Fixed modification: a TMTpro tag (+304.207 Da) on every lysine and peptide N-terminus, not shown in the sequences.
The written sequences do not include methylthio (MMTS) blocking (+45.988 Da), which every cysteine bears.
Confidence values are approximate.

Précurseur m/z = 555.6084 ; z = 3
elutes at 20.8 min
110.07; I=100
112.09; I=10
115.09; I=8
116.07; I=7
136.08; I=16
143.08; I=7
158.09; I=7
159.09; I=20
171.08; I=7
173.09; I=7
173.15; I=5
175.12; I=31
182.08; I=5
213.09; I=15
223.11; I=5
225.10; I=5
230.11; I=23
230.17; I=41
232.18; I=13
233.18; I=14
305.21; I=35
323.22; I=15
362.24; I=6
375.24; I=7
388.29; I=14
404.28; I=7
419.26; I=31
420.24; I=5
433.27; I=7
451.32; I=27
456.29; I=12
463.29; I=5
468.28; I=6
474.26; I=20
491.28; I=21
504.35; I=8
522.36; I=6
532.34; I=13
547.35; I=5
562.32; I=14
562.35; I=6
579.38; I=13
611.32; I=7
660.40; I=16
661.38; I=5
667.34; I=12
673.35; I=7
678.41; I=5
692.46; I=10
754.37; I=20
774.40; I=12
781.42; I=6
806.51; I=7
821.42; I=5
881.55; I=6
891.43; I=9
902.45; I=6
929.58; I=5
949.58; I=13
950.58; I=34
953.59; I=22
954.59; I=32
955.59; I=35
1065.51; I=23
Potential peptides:
1. GEAPDHSYESLR - confident
Elemental formula: C65[13C]7H110N18[15N]2O25; Precursor mass error: -5.6 ppm; Matched intensity: 33%; Backbone bonds with an ion: 8 of 11; Protein's organism: Homo sapiens; Precursor neutral mass: 1663.803 Da; Specificity: one end was not made by the enzyme
Annotated peaks:
* 175.12 = y1
* 375.24 = y3
* 667.34 = y5
* 754.37 = y6
* 891.43 = y7
* 362.24 = b1
* 491.28 = b2
* 562.32 = b3
* 774.40 = b5
* 158.09 = y1-NH3
* 463.29 = a2
* 110.07 = Imm-H
* 112.09 = Imm-R-NH3
* 136.08 = Imm-Y
* 305.21 = whole tag

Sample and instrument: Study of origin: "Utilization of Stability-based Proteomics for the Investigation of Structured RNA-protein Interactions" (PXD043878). Origin (species): Homo sapiens. Proteins were cut into peptides with trypsin. How were the spectra acquired? On Orbitrap Exploris 480, using HCD.